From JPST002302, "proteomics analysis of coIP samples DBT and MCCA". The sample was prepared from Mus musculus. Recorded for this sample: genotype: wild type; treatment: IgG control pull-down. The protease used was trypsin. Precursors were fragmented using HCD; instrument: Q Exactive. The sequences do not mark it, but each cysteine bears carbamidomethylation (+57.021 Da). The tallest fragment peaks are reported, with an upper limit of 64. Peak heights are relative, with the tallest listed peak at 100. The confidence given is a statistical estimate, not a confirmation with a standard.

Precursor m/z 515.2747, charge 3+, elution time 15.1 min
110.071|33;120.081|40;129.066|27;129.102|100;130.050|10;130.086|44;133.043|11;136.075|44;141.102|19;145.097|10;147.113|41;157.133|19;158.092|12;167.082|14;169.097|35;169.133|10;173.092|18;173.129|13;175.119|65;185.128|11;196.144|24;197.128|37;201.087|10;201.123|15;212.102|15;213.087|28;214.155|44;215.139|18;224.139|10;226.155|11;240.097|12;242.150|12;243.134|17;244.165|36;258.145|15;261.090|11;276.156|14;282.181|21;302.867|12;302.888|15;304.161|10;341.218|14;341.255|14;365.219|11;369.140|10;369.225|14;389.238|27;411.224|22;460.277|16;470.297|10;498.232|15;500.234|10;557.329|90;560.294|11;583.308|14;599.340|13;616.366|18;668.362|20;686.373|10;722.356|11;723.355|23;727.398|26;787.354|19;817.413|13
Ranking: {"KVIEEQMEPALEK": "very strong, 99%"}
Mods: none | Monoisotopic mass: 1542.7963 Da | Mass error: +3.8 ppm | Matched intensity: 36% | Backbone bonds with an ion: 10 of 12 | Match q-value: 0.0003 | Taxon: Mus musculus | Measured neutral mass: 1542.802 Da | Residues the ladder does not order: K1-I3
Peak identities: 129.102 y1-H2O | 557.329 y5 | 130.086 y1-NH3 | 147.113 y1 | 389.238 y3 | 727.398 b6 | 411.224 internal EPAL | 282.181 internal PAL | 668.362 y6-H2O | 460.277 y4 | 258.145 y2-H2O | 276.156 y2 | 341.255 b3 | 599.340 b5 | 817.413 y7 | 500.234 internal IEEQ | 686.373 y6 | 470.297 b4